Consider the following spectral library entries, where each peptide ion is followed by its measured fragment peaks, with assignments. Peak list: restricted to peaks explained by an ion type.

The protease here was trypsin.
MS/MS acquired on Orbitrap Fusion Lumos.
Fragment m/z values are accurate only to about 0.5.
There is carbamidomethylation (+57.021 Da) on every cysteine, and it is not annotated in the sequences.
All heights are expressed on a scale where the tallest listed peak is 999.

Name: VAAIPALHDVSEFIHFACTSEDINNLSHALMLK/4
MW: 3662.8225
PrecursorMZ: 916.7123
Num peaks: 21
110.17 179 immonium H
120.09 58 immonium F
143.16 113 a2+
147.16 110 y1+
171.09 361 b2+
242.16 999 b3+
260.25 84 y2+
327.26 294 a4+
355.23 134 b4+
391.22 134 y3+
504.46 54 y4+
523.34 57 b6+
570.98 82 y10++
575.45 85 y5+
712.55 74 y6+
799.59 181 y7+
1026.60 58 y9+
1032.71 100 y18++
1104.31 470 y29+++
1140.67 76 y10+
1141.64 52 y10+ M+1
Certainty: 99%

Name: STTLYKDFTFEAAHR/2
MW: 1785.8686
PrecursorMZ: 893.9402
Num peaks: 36
110.08 86 immonium H
136.12 122 immonium Y
171.09 93 b2-H2O+
175.15 430 y1+
189.13 60 b2+
262.17 68 a3+
272.14 999 b3-H2O+
290.18 342 b3+
295.24 59 y2-NH3+
312.24 124 y2+
375.24 124 a4+
383.33 128 y3+
385.20 497 b4-H2O+
403.19 286 b4+
407.26 67 y7-H2O++
454.19 252 y4+
538.31 99 a5+
548.30 59 b5-H2O+
583.30 135 y5+
611.42 259 y10++
692.94 164 y11++
730.36 171 y6+
749.38 112 y12++
791.11 84 y13-H2O++
800.03 119 y13++
809.43 158 b7+
831.37 263 y7+
850.44 59 y14++
884.92 262 precursor-H2O++
978.43 579 y8+
979.53 98 y8+ M+1
1093.48 859 y9+
1094.56 174 y9+ M+1
1221.67 410 y10+
1222.62 96 y10+ M+1
1384.57 186 y11+
Certainty: 99%

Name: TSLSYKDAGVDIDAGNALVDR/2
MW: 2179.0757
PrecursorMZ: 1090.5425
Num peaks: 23
136.11 222 immonium Y
175.11 846 y1+
272.17 132 y2-H2O+
284.20 398 b3-H2O+
290.14 189 y2+
371.17 393 b4-H2O+
389.28 366 y3+ or b4+
534.30 323 b5-H2O+
552.13 129 b5+
573.30 110 y5+
744.43 119 y7+
795.46 228 b7+
815.48 999 y8+
816.66 140 y8+ M+1
838.34 144 a8+
930.44 197 y9+
940.13 124 y18++
1043.58 319 y10+
1081.63 268 precursor-H2O++
1158.50 309 y11+
1314.66 284 y13+
1385.63 258 y14+
1500.62 164 y15+
Certainty: 99%

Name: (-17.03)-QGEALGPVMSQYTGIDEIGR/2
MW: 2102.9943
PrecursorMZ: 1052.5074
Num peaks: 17
136.14 441 immonium Y
169.16 504 b2+
175.11 677 y1+
232.13 333 y2+
298.19 481 b3+
327.22 354 y3-H2O+
345.24 373 y3+
369.12 999 b4+
454.21 395 a5+
474.32 428 y4+
482.31 355 b5+
539.23 441 b6+
589.33 446 y5+
759.37 272 y7+
860.39 266 y8+
1023.45 417 y9+
1238.58 322 y11+
Certainty: 99%

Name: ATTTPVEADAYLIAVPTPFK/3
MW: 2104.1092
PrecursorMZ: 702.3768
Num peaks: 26
120.16 222 immonium F
129.17 216 y1-H2O+
136.12 584 immonium Y
147.19 183 y1+
173.25 173 b2+
256.21 127 b3-H2O+
294.26 127 y2+
357.25 264 b4-H2O+
375.26 111 b4+
391.30 999 y3+
392.30 209 y3+ M+1
474.35 125 y4-H2O+
492.33 149 y4+
571.39 320 b6+
589.43 987 y5+
590.37 349 y5+ M+1
688.47 398 y6+
689.44 193 y6+ M+1
759.52 643 y7+
760.49 318 y7+ M+1
872.58 369 y8+
873.51 245 y8+ M+1
939.50 104 b10-H2O+
957.49 147 b10+
985.62 141 y9+
986.67 103 y9+ M+1
Certainty: 99%